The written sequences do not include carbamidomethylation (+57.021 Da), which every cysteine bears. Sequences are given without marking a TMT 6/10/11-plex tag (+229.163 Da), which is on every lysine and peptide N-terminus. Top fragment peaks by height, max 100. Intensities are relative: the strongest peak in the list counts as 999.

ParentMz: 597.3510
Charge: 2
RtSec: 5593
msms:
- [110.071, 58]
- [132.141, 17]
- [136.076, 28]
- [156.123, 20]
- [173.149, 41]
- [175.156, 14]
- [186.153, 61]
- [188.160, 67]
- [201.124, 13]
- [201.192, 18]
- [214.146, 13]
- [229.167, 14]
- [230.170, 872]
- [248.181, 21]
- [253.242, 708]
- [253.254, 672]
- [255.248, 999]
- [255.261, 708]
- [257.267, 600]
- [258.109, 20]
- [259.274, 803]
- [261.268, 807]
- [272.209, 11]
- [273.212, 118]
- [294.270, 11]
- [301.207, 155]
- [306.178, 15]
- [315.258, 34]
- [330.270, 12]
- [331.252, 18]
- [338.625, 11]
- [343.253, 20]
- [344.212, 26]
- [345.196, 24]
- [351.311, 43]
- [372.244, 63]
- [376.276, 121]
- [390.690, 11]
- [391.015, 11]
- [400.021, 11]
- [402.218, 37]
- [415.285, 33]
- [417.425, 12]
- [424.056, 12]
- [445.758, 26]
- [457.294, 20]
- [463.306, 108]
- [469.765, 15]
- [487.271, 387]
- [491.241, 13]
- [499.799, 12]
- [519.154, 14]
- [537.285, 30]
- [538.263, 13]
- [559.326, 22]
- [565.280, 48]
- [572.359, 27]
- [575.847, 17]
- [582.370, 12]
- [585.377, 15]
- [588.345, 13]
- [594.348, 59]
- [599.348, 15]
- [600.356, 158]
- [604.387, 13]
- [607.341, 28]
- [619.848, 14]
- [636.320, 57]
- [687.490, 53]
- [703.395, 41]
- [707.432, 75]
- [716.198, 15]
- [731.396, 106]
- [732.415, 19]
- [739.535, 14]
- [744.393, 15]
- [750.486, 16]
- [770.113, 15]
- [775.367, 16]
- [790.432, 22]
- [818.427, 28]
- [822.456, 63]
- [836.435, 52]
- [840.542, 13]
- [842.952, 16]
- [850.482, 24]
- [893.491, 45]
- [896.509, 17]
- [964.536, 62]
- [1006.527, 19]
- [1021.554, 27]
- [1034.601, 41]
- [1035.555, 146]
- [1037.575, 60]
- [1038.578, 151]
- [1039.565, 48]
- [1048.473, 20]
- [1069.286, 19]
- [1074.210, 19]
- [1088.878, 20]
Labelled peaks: 376.276 is y1; 463.306 is y2; 594.348 is y3; 707.432 is y4; 822.456 is y5; 893.491 is y6; 301.207 is b1; 372.244 is b2; 487.271 is b3; 600.356 is b4; 731.396 is b5; 818.427 is b6; 273.212 is a1; 572.359 is a4; 790.432 is a6; 588.345 is parent-H2O++; 230.170 is intact tag
Interpretation: AADLMSK
Probability: 0.99
Molecular formula: C46[13C]8H94N10[15N]2O15S; Error: -1.4 ppm; Explained intensity: 25%; Bond coverage: 6 of 6; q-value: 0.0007; Protein match: Multifunctional fusion protein (MGAL_10B087432, A0A8B6HF71)

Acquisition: Derived from Mytilus galloprovincialis. Recorded for this sample: material: oocytes; multiplexed conditions: seawater control, DMSO 1.5 M, ethylene glycol 1.5 M, each cryoprotectant with flash freezing or monitored slow freezing; fraction: 5. The enzyme used for digestion was trypsin. MS instrument: LTQ Orbitrap Elite.